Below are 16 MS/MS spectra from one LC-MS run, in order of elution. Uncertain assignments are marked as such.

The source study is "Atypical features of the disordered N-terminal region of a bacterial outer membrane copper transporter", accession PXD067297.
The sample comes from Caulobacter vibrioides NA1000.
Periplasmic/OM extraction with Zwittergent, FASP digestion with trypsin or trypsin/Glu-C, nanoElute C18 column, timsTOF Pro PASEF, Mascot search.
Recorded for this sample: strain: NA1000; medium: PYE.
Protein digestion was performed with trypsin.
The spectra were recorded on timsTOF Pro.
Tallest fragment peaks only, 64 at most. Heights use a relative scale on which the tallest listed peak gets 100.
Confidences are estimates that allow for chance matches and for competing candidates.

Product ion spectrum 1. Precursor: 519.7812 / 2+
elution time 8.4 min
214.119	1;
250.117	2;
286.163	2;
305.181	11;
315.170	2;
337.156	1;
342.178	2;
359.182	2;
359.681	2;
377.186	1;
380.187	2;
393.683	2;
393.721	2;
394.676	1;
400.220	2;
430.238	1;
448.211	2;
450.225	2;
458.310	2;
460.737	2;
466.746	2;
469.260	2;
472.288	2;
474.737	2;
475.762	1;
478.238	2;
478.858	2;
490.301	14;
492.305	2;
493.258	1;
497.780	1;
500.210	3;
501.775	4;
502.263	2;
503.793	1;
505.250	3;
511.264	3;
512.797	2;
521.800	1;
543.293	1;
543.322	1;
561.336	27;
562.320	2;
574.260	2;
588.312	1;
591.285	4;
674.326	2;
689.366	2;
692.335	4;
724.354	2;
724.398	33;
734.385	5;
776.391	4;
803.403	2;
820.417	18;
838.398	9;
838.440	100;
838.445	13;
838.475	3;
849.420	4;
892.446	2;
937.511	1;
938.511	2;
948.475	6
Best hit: TVNYAK(+57.02)GTK
Confidence: 75%
Identified fragments: {"838.44": "y7", "724.40": "y6", "561.34": "y5", "490.30": "y4", "305.18": "y3", "734.39": "b6", "511.26": "prec-NH3++", "892.45": "b8", "315.17": "b3", "472.29": "y4-H2O", "359.18": "b6-NH3++", "478.24": "b4", "460.74": "y8-NH3++", "469.26": "y8++", "543.32": "y5-H2O", "937.51": "y8", "214.12": "internal-VN"}

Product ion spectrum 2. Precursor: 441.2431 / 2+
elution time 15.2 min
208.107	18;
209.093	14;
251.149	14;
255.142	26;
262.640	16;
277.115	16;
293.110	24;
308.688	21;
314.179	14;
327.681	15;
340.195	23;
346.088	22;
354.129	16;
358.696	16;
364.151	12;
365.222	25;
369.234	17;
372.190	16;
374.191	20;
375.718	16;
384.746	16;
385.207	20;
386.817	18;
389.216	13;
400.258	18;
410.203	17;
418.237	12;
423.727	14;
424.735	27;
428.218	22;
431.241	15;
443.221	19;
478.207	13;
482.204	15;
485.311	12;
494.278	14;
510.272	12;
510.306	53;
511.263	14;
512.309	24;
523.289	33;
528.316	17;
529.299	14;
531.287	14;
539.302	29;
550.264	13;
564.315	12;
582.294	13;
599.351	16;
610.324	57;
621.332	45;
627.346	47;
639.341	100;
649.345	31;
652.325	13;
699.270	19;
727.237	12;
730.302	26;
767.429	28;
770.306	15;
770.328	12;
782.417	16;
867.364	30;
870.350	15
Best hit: NKEAALHV
Confidence: 95%
Identified fragments: {"639.34": "y6", "610.32": "b6-NH3", "510.31": "y5", "627.35": "b6", "621.33": "y6-H2O", "767.43": "y7", "255.14": "y2", "385.21": "internal-EAAL", "374.19": "b7-NH3++", "443.22": "b4", "599.35": "a6", "372.19": "b3", "375.72": "y7-NH3++", "314.18": "b6++"}

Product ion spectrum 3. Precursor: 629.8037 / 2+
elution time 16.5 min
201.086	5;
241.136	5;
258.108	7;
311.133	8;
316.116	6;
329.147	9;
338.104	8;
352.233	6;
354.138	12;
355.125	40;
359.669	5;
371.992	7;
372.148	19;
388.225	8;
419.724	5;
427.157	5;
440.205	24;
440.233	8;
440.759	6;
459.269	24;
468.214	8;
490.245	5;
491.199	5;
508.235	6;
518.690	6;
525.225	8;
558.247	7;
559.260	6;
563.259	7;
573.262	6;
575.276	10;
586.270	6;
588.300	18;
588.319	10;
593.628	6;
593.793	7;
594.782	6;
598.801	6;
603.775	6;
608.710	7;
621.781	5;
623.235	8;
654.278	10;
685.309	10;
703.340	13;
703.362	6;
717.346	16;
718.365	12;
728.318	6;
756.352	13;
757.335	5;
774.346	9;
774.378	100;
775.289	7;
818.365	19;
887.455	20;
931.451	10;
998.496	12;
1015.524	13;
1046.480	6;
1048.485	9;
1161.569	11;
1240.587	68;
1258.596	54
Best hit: QDQIGEEAVNR
Confidence: 99%
Identified fragments: {"774.38": "y7", "1258.60": "prec", "355.13": "b3-NH3", "459.27": "y4", "887.46": "y8", "372.15": "b3", "717.35": "y6", "756.35": "y7-H2O", "1015.52": "y9", "354.14": "b3-H2O", "998.50": "y9-NH3", "588.32": "y5", "654.28": "b6-NH3", "468.21": "b4-NH3", "525.23": "b5-NH3", "388.23": "y3", "316.12": "internal-GEE", "757.34": "y7-NH3"}

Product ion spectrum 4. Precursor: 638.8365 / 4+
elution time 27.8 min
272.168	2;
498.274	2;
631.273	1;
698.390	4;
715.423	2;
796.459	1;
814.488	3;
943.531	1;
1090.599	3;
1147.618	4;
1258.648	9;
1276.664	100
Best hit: unidentified

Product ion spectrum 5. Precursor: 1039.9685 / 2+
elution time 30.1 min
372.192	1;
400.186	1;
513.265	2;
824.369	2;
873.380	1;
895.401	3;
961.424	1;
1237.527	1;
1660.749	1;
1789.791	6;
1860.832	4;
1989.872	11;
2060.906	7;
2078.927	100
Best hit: GENVINSQFEEDRAAEAEA
Confidence: 90%
Identified fragments: {"2078.93": "prec", "1989.87": "b18", "1789.79": "b16", "1860.83": "b17", "895.40": "b16++", "513.27": "b5", "400.19": "b4", "1660.75": "b15", "961.42": "y9", "1237.53": "y11"}

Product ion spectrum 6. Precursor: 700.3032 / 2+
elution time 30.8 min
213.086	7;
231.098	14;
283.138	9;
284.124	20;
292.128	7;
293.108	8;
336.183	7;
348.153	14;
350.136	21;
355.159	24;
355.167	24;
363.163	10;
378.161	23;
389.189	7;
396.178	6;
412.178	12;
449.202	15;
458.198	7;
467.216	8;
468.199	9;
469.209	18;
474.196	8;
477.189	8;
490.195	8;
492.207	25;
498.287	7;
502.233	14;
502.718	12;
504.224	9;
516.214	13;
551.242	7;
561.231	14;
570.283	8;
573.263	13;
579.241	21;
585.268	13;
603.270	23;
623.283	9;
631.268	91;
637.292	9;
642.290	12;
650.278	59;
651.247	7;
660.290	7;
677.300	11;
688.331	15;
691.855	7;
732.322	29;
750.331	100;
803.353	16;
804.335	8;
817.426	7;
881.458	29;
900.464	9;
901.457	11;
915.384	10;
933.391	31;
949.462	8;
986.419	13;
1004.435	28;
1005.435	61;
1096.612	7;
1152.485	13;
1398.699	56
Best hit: AAGYESAPGEAFET
Confidence: 90%
Identified fragments: {"750.33": "y7", "650.28": "b7", "933.39": "b10", "732.32": "y7-H2O", "1004.44": "b11", "492.21": "b5", "355.16": "internal-APGE", "378.16": "y3-H2O", "350.14": "internal-GYE", "579.24": "b6", "284.12": "internal-PGE", "803.35": "y8-H2O", "449.20": "y4-H2O", "502.23": "internal-PGEAF", "348.15": "internal-EAF", "561.23": "b6-H2O", "231.10": "y2-H2O", "986.42": "b11-H2O", "915.38": "b10-H2O", "363.16": "b4", "467.22": "y4", "474.20": "b5-H2O", "292.13": "internal-AGY", "396.18": "y3"}

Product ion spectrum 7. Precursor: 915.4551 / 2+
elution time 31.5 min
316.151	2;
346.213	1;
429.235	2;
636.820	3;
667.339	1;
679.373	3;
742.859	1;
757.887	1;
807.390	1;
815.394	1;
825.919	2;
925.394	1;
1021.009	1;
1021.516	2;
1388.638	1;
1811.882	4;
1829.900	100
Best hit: TVDLEHNDNIYAVAAGK
Confidence: 90%
Identified fragments: {"1829.90": "prec", "679.37": "y7", "636.82": "y12++", "1021.52": "y10", "316.15": "b3", "429.24": "b4", "742.86": "b13++", "346.21": "y4", "815.39": "y15++", "757.89": "y14++"}

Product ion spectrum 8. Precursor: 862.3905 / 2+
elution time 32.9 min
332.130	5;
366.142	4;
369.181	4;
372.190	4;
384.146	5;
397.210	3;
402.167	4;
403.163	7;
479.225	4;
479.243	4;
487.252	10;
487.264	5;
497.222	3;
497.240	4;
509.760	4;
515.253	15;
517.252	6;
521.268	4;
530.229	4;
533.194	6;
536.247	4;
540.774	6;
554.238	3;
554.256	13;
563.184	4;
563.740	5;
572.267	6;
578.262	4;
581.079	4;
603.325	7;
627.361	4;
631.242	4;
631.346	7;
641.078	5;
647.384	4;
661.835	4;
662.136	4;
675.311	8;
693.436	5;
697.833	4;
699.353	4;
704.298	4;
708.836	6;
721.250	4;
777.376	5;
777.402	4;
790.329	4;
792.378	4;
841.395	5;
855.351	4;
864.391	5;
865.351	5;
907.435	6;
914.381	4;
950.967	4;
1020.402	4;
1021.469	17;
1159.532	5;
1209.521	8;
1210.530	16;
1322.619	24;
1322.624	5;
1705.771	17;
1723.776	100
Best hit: SEGGALGMGGN(+0.98)SGGLMTAR
Confidence: 40%
Identified fragments: {"1723.78": "prec", "1322.62": "y14", "1021.47": "y11", "515.25": "b6", "554.26": "b7-H2O", "487.25": "a6", "1209.52": "y13", "572.27": "b7", "907.44": "y9", "384.15": "b5-H2O", "497.24": "b6-H2O", "914.38": "b11-H2O", "402.17": "b5"}

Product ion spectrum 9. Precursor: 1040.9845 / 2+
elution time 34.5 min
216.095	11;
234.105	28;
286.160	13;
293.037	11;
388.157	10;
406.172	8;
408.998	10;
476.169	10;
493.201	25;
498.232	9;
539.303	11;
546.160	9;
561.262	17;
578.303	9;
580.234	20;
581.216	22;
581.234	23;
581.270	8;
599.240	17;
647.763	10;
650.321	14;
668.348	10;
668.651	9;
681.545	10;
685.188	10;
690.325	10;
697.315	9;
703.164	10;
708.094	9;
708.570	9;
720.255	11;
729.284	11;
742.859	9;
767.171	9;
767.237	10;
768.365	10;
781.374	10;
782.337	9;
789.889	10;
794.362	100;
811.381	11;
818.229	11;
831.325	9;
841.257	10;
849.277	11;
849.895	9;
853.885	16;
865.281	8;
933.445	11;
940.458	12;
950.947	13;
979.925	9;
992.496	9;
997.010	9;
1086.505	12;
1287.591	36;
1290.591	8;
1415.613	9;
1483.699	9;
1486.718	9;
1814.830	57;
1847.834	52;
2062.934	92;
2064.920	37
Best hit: APSPSQVNTGFSNPVSNYQS
Confidence: 85%
Identified fragments: {"794.36": "y7", "1847.83": "b18", "1287.59": "b13", "234.11": "y2", "493.20": "y4-H2O", "581.22": "y5-NH3", "580.23": "y5-H2O", "561.26": "internal-PVSNY", "1086.51": "b11", "216.10": "y2-H2O", "781.37": "b8", "697.32": "y6", "1483.70": "b15"}

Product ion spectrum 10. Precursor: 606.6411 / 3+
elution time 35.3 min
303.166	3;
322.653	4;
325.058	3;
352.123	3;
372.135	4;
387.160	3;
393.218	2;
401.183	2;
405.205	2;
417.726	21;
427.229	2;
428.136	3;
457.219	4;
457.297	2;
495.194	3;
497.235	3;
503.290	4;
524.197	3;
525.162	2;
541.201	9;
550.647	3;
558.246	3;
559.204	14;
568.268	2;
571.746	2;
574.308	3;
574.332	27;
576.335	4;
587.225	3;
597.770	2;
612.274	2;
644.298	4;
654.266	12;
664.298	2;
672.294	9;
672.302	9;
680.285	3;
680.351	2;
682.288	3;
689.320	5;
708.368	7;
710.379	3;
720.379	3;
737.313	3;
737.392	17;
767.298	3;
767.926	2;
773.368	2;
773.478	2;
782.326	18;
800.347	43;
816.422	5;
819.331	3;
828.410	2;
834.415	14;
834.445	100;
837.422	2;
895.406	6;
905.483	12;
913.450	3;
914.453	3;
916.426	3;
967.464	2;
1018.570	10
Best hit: NNGTN(+0.98)GLQLAPYATVQR
Confidence: 70%
Runners-up: NN(+0.98)GTNGLQLAPYATVQR (prob. 15%); N(+0.98)NGTNGLQLAPYATVQR (prob. 5%)
Too few site-determining ions to place the modification firmly.
Identified fragments, assuming the first: {"834.45": "y7", "800.35": "b8", "574.33": "y5", "417.73": "y7++", "737.39": "y6", "559.20": "b6", "905.48": "y8", "1018.57": "y9", "541.20": "b6-H2O", "672.29": "b7", "816.42": "y7-H2O", "503.29": "y4", "644.30": "a7", "914.45": "b9 isotope", "913.45": "b9", "387.16": "b4", "720.38": "y6-NH3", "967.46": "b10-NH3"}

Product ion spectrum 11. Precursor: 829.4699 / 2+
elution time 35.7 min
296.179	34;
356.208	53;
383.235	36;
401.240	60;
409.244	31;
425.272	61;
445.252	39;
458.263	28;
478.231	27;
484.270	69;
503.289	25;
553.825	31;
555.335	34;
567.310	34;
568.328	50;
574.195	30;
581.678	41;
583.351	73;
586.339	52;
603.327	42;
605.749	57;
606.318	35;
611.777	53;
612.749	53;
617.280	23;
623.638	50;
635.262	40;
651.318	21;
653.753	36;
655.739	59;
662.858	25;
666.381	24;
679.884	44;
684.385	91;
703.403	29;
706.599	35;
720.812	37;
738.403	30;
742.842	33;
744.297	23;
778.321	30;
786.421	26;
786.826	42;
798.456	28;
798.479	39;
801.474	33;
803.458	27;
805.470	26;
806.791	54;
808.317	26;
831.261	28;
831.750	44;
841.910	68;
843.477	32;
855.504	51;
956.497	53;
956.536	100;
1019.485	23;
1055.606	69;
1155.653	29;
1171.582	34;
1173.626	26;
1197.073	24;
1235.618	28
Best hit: TVVTTTVTGPVVEVAGK
Confidence: 85%
Identified fragments: {"956.54": "y10", "684.39": "b7-H2O", "1055.61": "y11", "484.27": "b5-H2O", "401.24": "b4", "855.50": "y9", "679.88": "y14++", "603.33": "b6", "798.48": "y8", "383.24": "b4-H2O", "1155.65": "b12", "803.46": "b8", "503.29": "y5"}

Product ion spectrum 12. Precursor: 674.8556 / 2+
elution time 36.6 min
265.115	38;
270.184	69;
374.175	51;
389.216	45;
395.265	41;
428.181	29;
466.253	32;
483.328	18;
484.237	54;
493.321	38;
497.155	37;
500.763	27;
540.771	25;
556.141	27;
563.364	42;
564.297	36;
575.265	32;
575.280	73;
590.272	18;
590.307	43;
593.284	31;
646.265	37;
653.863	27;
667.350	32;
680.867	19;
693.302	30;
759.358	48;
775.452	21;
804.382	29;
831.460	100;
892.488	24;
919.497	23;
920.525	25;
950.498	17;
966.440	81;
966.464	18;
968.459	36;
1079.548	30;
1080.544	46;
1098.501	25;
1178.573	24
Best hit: AVVLYEVGEN(+0.98)VR
Confidence: 45%
Identified fragments: {"831.46": "b8", "575.28": "y5", "270.18": "b3", "389.22": "y3", "1079.55": "y9", "966.46": "y8"}

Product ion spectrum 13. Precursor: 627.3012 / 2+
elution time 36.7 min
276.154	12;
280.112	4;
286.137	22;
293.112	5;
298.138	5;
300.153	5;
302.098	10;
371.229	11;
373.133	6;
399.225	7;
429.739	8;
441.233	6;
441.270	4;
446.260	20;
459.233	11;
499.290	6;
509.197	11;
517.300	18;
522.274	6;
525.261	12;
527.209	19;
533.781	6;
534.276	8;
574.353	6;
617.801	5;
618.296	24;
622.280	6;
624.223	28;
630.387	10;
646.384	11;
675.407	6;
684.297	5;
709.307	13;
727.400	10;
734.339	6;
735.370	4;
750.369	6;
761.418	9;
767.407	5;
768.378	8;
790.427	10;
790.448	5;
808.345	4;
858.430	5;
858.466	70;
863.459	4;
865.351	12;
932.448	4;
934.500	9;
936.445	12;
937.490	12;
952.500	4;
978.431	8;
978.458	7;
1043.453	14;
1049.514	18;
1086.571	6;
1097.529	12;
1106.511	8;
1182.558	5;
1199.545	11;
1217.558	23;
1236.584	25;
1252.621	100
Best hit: unidentified

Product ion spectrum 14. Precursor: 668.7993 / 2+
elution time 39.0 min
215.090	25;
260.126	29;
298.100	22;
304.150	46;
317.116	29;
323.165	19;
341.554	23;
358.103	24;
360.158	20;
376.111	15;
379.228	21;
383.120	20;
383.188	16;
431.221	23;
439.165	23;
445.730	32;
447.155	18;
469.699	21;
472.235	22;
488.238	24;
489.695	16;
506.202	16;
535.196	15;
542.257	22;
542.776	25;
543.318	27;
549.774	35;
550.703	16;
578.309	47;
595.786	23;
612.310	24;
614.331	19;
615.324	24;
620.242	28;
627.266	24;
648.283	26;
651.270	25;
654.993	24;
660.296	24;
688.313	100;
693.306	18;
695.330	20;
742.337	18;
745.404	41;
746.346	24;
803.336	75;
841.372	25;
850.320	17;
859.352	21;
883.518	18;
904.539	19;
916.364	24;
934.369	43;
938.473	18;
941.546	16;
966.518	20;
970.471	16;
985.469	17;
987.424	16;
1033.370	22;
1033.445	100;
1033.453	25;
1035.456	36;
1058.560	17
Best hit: SAEVTAEDMVLGD
Confidence: 65%
Identified fragments: {"688.31": "b7", "803.34": "b8", "304.15": "y3", "934.37": "b9", "260.13": "a3", "1033.45": "b10", "660.30": "prec-NH3++", "916.36": "b9-H2O", "488.24": "b5", "447.16": "internal-AEDM"}

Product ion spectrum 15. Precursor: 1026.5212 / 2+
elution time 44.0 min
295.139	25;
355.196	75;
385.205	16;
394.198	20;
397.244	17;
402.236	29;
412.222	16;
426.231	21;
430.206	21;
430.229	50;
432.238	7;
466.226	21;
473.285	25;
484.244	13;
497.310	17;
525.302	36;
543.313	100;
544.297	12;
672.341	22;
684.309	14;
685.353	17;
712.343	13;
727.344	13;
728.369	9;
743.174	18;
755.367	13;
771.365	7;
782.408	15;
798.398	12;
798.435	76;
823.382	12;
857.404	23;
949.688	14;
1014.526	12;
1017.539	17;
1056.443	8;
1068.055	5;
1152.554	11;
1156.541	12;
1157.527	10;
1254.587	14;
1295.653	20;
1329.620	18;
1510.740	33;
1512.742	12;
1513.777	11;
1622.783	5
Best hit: TTQVIPGTPATMVAEAEPAPA
Confidence: 90%
Identified fragments: {"543.31": "b5", "798.44": "b8", "355.20": "y4", "430.23": "b4", "525.30": "b5-H2O", "402.24": "a4", "466.23": "y5-H2O", "412.22": "b4-H2O", "1254.59": "y13", "684.31": "y7", "484.24": "y5", "755.37": "y8", "1622.78": "y17"}

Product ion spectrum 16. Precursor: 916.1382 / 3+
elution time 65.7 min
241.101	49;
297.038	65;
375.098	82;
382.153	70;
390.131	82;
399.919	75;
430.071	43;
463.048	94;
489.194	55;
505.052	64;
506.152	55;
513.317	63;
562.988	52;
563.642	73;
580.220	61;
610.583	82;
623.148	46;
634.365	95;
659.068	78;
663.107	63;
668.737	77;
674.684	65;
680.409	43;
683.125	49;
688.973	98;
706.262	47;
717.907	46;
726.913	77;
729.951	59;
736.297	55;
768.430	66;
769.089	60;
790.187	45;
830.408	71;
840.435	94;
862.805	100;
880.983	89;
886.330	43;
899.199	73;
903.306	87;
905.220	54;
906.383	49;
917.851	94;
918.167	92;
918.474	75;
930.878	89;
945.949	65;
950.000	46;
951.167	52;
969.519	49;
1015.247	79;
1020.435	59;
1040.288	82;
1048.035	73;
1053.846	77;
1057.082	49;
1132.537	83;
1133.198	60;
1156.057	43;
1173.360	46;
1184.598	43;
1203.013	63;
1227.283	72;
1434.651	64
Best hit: DQYDALEALADIDIIETLTEGALPR at M+1
Confidence: 60%
Runners-up: LLGSHHIRFGYDQENTLLTQFTR (prob. 5%)
More than one peptide fits the precursor and some of the fragments.
Identified fragments, assuming the first: {"390.13": "b3-NH3", "513.32": "y5", "906.38": "b8"}